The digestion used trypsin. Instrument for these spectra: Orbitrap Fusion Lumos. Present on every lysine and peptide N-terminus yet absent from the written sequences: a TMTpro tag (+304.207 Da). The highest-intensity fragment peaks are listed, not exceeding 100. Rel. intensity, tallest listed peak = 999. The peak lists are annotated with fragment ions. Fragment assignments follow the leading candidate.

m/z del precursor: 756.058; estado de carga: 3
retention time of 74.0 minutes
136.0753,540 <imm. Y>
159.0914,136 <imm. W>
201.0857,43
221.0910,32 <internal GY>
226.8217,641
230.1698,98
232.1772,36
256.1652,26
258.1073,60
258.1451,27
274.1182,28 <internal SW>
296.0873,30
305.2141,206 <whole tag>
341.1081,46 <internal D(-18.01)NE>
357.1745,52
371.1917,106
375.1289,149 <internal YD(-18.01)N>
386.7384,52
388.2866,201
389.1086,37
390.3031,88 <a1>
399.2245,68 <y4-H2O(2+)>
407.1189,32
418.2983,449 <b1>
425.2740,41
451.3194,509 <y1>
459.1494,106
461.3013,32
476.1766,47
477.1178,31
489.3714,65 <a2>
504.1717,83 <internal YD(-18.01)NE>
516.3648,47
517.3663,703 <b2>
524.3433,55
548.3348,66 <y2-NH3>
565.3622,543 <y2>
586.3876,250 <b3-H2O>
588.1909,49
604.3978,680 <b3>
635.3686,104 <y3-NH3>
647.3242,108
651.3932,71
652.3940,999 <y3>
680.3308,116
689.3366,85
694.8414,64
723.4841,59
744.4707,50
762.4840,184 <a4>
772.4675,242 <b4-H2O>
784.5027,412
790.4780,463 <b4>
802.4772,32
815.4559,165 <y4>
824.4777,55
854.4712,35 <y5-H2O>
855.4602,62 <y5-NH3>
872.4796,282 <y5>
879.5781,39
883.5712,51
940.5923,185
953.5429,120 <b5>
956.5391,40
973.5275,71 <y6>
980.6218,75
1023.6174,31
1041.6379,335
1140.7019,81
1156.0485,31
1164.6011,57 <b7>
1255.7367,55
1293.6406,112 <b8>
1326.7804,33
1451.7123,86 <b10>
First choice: LVSWYD(-18.01)NETGYSNK, 85%
Monoisotopic mass: 2265.1563 Da
Matched intensity: 66%